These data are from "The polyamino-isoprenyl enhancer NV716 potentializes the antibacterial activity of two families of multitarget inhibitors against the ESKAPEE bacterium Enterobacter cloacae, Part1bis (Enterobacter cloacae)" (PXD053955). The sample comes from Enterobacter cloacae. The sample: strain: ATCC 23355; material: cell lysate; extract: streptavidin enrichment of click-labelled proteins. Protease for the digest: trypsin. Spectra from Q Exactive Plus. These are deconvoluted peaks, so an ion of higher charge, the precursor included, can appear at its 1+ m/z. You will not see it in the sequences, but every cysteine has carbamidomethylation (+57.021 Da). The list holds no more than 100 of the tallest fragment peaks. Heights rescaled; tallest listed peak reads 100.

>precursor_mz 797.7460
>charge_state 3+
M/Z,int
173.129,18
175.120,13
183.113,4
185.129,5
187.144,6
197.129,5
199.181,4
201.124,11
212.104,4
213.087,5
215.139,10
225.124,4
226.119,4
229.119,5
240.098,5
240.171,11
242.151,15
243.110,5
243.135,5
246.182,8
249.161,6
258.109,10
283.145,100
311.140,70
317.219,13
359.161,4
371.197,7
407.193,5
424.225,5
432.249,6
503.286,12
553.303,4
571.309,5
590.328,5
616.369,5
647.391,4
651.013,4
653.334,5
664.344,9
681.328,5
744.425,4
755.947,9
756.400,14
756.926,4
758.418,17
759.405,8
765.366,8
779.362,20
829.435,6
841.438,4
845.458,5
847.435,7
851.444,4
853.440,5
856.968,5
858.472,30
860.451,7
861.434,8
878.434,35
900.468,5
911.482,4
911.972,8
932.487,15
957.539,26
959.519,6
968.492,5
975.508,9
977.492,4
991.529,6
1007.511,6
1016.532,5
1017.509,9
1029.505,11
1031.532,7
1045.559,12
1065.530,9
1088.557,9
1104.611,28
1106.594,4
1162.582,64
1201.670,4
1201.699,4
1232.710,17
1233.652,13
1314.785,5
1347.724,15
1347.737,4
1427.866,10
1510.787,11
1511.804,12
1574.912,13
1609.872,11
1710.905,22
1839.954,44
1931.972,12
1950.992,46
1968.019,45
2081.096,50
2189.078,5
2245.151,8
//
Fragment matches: {"y(2) +VK": 246.182, "y(3) +A": 317.219, "y(4) +D": 432.249, "y(5) +A": 503.286, "y(6) +L": 616.369, "y(7) +Q": 744.425, "y(8) +N": 858.472, "y(9) +V": 957.539, "y(10) +F": 1104.611, "y(11) +K": 1232.710, "y(12) +D": 1347.724, "y(13) +Y": 1510.787, "y(14) +V": 1609.872, "y(15) +T": 1710.905, "y(16) +E": 1839.954, "y(17) +Q": 1968.019, "y(18) +I": 2081.096, "b(2) +FY": 311.140, "b(3) +I": 424.225, "b(5) +QE": 681.328, "b(19)": 2245.151, "y(8)-NH3": 841.438, "y(16)-H2O^2": 911.482, "y(16)-NH3^2": 911.972, "y(17)-NH3": 1950.992, "y(17)-H2O^2": 975.508, "b(17)-NH3^2": 1029.505, "a(2)": 283.145, "a(5)": 653.334, "int TV-CO": 173.129, "int TV-H2O": 183.113, "int LA": 185.129, "int TV": 201.124, "int QE-H2O": 240.098, "int IQ": 242.151, "int NQ": 243.110, "int QE": 258.109, "int QET": 359.161, "int YDK": 407.193}
Peptide: FYIQETVYDKFVNQLADAVK, 99%
Elemental formula: C112H167N25O33 | Monoisotopic mass: 2390.2158 Da | Matched intensity: 57% | Backbone bonds with an ion: 18 of 19 | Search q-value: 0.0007 | Neutral mass: 2390.216 Da | Order not shown by the fragments: F1-Y2